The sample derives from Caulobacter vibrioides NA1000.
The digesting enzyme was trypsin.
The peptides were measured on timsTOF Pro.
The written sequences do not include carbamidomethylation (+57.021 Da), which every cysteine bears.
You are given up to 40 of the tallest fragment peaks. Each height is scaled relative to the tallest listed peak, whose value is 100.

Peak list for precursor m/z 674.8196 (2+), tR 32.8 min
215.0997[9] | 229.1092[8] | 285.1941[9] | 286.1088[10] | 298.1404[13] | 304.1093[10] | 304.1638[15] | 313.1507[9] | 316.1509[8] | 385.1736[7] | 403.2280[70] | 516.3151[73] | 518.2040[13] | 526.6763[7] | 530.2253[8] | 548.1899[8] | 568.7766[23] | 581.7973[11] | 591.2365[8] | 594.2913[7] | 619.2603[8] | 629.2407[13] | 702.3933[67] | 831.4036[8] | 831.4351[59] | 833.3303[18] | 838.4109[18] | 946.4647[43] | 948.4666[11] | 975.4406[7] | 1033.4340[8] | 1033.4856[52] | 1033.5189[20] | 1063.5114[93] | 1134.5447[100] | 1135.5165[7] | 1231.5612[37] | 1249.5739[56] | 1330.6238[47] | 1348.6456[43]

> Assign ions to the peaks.
y(2) at 304.1638 | y(3) at 403.2280 | y(4) at 516.3151 | y(5) at 702.3933 | y(6) at 831.4351 | y(7) at 946.4647 | y(8) at 1033.4856 | y(9) at 1134.5447 | y(10) at 1249.5739 | b(2) at 215.0997 | b(3) at 316.1509 | b(5) at 518.2040 | b(7) at 833.3303 | y(10)-H2O at 1231.5612 | b(3)-H2O at 298.1404 | b(4)-H2O at 385.1736 | b(6)-H2O at 629.2407 | precursor at 1348.6456

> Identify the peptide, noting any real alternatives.
VDTSDEWIVER
Reliability: near certain

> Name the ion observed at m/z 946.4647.
m/z 946.4647: y(7), the last 7 residues (DEWIVER), charge 1+.

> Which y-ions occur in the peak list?
y2, y3, y4, y5, y6, y7, y8, y9 and y10.